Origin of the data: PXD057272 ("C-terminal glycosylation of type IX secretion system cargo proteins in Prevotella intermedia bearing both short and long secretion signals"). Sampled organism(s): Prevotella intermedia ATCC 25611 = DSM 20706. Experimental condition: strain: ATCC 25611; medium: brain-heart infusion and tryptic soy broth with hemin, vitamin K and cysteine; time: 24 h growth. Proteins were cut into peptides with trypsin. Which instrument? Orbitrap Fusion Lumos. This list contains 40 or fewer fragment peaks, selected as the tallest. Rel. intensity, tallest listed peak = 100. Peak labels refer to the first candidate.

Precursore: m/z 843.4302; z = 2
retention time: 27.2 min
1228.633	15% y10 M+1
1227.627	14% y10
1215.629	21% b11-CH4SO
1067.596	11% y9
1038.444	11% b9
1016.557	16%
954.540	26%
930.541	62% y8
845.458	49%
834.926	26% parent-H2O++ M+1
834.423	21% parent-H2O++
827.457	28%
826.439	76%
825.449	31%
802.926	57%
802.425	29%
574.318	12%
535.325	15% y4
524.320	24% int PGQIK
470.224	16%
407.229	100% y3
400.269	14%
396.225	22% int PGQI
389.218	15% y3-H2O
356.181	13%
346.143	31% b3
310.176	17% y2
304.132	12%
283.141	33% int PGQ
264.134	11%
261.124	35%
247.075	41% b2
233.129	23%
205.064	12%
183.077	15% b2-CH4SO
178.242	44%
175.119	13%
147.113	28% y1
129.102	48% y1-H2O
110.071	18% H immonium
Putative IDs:
1. [+42.0106]-GM[+15.9949]VLC[+57.0215]HPGQIKPYK 0.85
Calculated mass: 1684.8429 Da | Share of listed intensity explained: 53% | Bonds covered: 10 of 13 | Neutral mass: 1684.846 Da